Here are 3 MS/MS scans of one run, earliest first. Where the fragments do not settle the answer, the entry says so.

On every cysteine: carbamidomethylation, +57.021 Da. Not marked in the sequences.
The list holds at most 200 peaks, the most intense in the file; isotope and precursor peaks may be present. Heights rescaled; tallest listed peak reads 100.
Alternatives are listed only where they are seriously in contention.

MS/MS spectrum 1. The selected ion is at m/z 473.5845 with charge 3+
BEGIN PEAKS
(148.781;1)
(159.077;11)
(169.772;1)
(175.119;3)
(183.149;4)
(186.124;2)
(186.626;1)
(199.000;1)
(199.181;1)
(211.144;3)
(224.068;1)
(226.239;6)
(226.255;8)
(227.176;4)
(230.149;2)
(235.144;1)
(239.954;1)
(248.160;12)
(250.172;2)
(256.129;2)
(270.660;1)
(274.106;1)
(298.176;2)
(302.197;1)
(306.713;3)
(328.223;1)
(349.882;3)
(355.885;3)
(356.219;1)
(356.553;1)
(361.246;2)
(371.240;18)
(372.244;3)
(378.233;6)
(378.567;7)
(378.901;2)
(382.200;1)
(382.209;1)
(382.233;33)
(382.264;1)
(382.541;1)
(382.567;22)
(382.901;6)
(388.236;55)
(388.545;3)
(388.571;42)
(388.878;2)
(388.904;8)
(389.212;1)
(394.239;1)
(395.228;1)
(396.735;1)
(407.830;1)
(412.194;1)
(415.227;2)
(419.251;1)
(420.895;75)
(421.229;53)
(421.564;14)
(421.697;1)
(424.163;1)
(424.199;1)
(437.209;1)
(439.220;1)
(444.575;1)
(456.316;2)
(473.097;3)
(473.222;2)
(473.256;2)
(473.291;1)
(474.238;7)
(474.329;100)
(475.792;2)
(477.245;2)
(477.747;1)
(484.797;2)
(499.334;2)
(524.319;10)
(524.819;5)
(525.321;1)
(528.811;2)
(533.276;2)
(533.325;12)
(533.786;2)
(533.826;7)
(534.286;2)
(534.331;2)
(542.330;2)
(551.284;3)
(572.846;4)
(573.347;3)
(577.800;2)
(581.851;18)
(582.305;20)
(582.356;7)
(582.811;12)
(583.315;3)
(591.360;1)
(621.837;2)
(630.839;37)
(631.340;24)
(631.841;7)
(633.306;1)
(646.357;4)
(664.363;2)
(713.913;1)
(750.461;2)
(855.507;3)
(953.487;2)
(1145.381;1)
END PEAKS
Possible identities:
  SAPPLS[+79.9663]SSIKPVR (50%)
  SAPPLSS[+79.9663]SIKPVR (25%)
  SAPPLSSS[+79.9663]IKPVR (20%)
Explained peaks for the first candidate:
y1: 175.119
y3: 371.240
y3²⁺: 186.124
y4: 499.334
y4²⁺: 250.172
y5²⁺: 306.713
y8: 953.487
y8²⁺: 477.245
y9²⁺: 533.786
y10³⁺: 388.545
y11²⁺: 630.839
y11³⁺: 420.895
y12³⁺: 444.575
b2: 159.077
b3: 256.129
y8-H3PO4: 855.507
y9-H3PO4²⁺: 484.797
y10-H3PO4²⁺: 533.325
y11-H3PO4²⁺: 581.851
y11-H2O²⁺: 621.837
y3 iso1: 372.244
y10³⁺ iso1: 388.878
y10³⁺ iso2: 389.212
y11³⁺ iso1: 421.229
y11³⁺ iso2: 421.564
y8²⁺ iso1: 477.747
y10-H3PO4²⁺ iso1: 533.826
y9²⁺ iso1: 534.286
y10-H3PO4²⁺ iso2: 534.331
y11-H3PO4²⁺ iso1: 582.356
y11²⁺ iso1: 631.340
y11²⁺ iso2: 631.841

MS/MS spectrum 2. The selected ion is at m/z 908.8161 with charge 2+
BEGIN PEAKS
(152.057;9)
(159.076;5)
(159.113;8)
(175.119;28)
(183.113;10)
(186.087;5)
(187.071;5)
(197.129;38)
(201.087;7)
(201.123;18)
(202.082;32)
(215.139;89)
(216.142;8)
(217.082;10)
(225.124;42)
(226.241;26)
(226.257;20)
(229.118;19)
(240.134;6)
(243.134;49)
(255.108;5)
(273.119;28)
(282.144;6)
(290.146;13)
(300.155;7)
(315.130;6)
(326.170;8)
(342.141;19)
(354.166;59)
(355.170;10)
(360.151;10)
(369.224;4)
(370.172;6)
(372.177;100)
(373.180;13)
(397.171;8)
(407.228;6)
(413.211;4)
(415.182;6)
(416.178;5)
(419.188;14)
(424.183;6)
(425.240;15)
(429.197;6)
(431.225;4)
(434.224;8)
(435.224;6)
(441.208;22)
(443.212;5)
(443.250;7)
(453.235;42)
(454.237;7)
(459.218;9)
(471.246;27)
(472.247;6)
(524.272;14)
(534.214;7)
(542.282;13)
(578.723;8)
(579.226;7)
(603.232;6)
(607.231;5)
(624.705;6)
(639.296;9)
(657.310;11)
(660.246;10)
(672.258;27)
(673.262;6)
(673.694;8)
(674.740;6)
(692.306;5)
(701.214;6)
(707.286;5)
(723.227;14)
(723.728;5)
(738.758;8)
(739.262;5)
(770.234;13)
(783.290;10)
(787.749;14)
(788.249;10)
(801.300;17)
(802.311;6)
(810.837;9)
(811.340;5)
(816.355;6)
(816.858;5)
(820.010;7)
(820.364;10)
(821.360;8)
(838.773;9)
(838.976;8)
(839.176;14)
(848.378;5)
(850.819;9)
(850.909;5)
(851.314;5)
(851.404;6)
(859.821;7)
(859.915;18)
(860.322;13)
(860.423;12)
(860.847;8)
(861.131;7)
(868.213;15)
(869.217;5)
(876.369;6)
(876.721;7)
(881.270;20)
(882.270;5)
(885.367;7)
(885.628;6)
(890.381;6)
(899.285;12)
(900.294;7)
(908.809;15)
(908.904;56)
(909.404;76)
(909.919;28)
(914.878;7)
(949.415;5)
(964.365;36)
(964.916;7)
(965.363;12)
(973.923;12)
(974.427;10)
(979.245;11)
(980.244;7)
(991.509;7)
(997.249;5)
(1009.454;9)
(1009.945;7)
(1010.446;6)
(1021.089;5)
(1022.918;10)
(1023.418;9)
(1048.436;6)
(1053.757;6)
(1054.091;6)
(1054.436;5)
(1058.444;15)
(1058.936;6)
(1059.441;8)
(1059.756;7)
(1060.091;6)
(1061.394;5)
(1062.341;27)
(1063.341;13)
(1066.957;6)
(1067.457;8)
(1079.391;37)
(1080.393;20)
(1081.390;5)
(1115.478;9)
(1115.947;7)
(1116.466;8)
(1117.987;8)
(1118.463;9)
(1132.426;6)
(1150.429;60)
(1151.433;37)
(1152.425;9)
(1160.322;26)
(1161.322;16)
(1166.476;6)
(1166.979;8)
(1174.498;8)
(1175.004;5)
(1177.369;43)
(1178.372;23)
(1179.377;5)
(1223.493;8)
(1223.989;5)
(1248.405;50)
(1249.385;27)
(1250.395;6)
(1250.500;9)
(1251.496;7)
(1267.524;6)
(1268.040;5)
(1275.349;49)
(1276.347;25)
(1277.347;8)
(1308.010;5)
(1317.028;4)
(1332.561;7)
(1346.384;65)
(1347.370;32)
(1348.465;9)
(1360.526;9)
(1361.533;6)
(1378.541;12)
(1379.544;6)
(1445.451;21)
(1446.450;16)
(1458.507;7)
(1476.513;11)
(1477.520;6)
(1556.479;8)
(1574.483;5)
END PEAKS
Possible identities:
  EIEVADYES[+79.9663]S[+79.9663]DEDR (99%)
Molecular formula: C67H103N17O38P2; Bonds covered: 12 of 13
Explained peaks:
y1: 175.119
y2: 290.146
y3: 419.188
y4: 534.214
y5: 701.214
y6: 868.213
y7: 997.249
y8: 1160.322
y9: 1275.349
y10: 1346.384
y10²⁺: 673.694
y11: 1445.451
y11²⁺: 723.227
y12: 1574.483
y12²⁺: 787.749
b2: 243.134
b3: 372.177
b4: 471.246
b5: 542.282
b6: 657.310
b8: 949.415
y2-NH3: 273.119
y5-H3PO4: 603.232
y6-H3PO4: 770.234
y7-H3PO4: 899.285
y7-H2O: 979.245
y8-H3PO4: 1062.341
y9-H3PO4: 1177.369
y10-H3PO4: 1248.405
y10-H3PO4²⁺: 624.705
y12-H3PO4: 1476.513
y12-H2O: 1556.479
y12-H3PO4²⁺: 738.758
b2-H2O: 225.124
b3-H2O: 354.166
b4-H2O: 453.235
b5-H2O: 524.272
b6-H2O: 639.296
a2: 215.139
a4: 443.250
parent-H3PO4²⁺: 859.821
parent²⁺: 908.809
internal AD-CO: 159.076
internal AD: 187.071
internal EV-CO: 201.123
internal EV: 229.118
internal EVA-H2O: 282.144
internal EVA: 300.155
internal EVAD: 415.182
a2 iso1: 216.142
b3-H2O iso1: 355.170
b3 iso1: 373.180
b4-H2O iso1: 454.237
b4 iso1: 472.247
y11²⁺ iso1: 723.728
y12-H3PO4²⁺ iso1: 739.262
y12²⁺ iso1: 788.249
parent-H3PO4²⁺ iso1: 860.322
y6 iso1: 869.217
y7-H3PO4 iso1: 900.294
y7-H2O iso1: 980.244
y8-H3PO4 iso1: 1063.341
y8 iso1: 1161.322
y9-H3PO4 iso1: 1178.372
y9-H3PO4 iso2: 1179.377
y9 iso1: 1276.347
y9 iso2: 1277.347
y11 iso1: 1446.450
y12-H3PO4 iso1: 1477.520

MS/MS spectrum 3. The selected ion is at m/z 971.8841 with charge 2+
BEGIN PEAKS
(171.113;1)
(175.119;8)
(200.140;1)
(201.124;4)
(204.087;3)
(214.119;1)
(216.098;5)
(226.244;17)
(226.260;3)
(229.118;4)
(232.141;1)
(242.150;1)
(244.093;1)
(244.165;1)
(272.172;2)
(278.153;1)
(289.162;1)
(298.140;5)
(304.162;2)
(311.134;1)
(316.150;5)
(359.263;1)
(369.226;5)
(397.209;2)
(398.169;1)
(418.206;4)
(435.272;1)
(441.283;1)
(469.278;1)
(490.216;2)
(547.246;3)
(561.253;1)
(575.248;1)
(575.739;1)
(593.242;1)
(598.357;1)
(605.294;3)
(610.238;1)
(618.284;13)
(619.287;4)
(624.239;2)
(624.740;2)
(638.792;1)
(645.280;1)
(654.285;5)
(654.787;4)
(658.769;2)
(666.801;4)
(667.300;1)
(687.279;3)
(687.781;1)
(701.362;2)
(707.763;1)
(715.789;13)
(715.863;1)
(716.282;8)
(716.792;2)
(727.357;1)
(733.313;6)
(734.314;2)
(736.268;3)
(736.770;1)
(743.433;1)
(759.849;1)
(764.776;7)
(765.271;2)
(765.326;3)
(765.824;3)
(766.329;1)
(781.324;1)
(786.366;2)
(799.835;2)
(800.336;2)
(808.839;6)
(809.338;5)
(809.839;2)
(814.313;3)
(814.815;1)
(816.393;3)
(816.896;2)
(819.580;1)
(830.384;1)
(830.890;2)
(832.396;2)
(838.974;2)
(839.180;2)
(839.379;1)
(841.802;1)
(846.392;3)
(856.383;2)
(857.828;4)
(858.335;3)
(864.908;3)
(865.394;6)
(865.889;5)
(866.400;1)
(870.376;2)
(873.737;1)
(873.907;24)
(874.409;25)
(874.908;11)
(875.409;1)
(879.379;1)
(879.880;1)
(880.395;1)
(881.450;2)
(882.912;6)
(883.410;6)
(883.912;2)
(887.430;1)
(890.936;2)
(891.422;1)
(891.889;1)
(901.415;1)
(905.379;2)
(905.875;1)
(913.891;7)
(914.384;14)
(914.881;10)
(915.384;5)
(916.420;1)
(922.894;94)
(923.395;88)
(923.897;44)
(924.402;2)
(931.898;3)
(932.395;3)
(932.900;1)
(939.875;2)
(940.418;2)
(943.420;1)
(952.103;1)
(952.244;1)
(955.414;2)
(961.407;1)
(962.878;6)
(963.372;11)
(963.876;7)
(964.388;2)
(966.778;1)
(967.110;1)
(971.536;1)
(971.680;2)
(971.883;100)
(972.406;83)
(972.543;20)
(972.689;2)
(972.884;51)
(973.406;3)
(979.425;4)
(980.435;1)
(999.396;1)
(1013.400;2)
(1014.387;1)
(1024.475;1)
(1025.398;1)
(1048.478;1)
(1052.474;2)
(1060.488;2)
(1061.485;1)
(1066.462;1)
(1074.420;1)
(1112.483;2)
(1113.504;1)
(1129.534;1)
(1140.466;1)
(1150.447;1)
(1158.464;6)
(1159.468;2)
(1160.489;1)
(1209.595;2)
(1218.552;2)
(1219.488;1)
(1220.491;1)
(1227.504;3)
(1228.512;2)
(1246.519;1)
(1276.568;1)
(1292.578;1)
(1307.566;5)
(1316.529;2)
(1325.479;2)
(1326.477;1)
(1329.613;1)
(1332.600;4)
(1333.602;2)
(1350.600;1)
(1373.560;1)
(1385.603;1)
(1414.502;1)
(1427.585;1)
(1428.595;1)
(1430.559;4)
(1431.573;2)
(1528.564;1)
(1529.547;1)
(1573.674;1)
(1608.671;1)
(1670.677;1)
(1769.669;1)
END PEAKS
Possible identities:
  DLSVGGPS[+79.9663]HS[+79.9663]LDAENER (99%)
Molecular formula: C72H117N23O36P2; Bonds covered: 14 of 16
Explained peaks:
y1: 175.119
y2: 304.162
y3: 418.206
y4: 547.246
y5: 618.284
y6: 733.313
y7: 846.392
y8: 1013.400
y9: 1150.447
y11: 1414.502
y11²⁺: 707.763
y12²⁺: 736.268
y13: 1528.564
y13²⁺: 764.776
y14²⁺: 814.313
y15²⁺: 857.828
b2: 229.118
b3: 316.150
b12: 1325.479
y9-H3PO4: 1052.474
y10-H3PO4: 1219.488
y10-H3PO4²⁺: 610.238
y11-H3PO4: 1316.529
y11-H3PO4²⁺: 658.769
y12-H3PO4: 1373.560
y12-H3PO4²⁺: 687.279
y13-H3PO4: 1430.559
y13-H3PO4²⁺: 715.789
y14-H3PO4²⁺: 765.326
y15-H3PO4²⁺: 808.839
b3-H2O: 298.140
b4-H2O: 397.209
b9-H3PO4: 832.396
b10-H3PO4: 999.396
b11-H3PO4: 1112.483
b12-H3PO4: 1227.504
b14-H3PO4: 1427.585
b16-H3PO4: 1670.677
a2: 201.124
parent-H3PO4²⁺: 922.894
parent-H2O²⁺: 962.878
parent-NH3²⁺: 963.372
parent²⁺: 971.883
internal VGG: 214.119
internal EN-CO: 216.098
internal EN: 244.093
y5 iso1: 619.287
y12-H3PO4²⁺ iso1: 687.781
y6 iso1: 734.314
y12²⁺ iso1: 736.770
y13²⁺ iso1: 765.271
y14-H3PO4²⁺ iso1: 765.824
y14-H3PO4²⁺ iso2: 766.329
y15-H3PO4²⁺ iso1: 809.338
y15-H3PO4²⁺ iso2: 809.839
y14²⁺ iso1: 814.815
y15²⁺ iso1: 858.335
parent-H3PO4²⁺ iso1: 923.395
parent-H3PO4²⁺ iso2: 923.897
parent-H3PO4²⁺ iso3: 924.402
parent-NH3²⁺ iso1: 963.876
y10-H3PO4 iso1: 1220.491
b12-H3PO4 iso1: 1228.512
b12 iso1: 1326.477
b14-H3PO4 iso1: 1428.595
y13-H3PO4 iso1: 1431.573

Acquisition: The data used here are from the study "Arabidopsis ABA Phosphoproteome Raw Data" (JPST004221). This sample is of Arabidopsis thaliana origin. Phosphopeptides enriched by HAMMOC (hydroxy acid-modified metal oxide chromatography); label-free quantification by data-dependent acquisition on a Q Exactive. Recorded for this sample: strain: Col-0; genotype: wild type; material: root; treatment: abscisic acid (ABA); dose: 50 µM; time: 0 min; extract: phosphopeptide enrichment (HAMMOC). Peptides were generated by digestion with trypsin. Fragmentation: HCD; instrument: Q Exactive.